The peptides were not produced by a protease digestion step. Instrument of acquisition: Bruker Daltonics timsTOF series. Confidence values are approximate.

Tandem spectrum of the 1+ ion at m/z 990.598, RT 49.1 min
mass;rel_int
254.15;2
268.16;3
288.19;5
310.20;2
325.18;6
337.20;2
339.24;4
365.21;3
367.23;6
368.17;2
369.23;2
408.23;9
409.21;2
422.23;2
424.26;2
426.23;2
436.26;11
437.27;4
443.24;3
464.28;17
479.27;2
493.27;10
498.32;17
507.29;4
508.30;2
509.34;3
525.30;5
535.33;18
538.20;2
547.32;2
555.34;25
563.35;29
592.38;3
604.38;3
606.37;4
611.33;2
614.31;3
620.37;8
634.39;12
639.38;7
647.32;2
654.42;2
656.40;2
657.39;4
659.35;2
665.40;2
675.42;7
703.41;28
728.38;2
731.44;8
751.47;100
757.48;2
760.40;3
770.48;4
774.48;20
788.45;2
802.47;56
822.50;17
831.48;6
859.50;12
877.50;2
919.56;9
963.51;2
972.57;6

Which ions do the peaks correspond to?
254.15 int. PVG | 268.16 int. APV | 288.19 y3 | 325.18 int. APVG | 365.21 int. PAPV | 367.23 int. VGPL | 422.23 int. PAPVG | 436.26 b5 | 464.28 int. PVGPL | 493.27 b6 | 498.32 y5 | 555.34 y6 | 563.35 int. PVGPLV | 654.42 y7 | 675.42 a8 | 703.41 b8 | 751.47 y8 | 774.48 a9 | 802.47 b9 | 822.50 y9 | 859.50 b10 | 919.56 y10 | 972.57 parent-H2O

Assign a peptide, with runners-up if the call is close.
APAPVGPLVGL (0.99)

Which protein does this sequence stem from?
Disabled homolog 2 (DAB2, P98082), residues 491 to 501.

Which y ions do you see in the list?
y3, y5, y6, y7, y8, y9 and y10.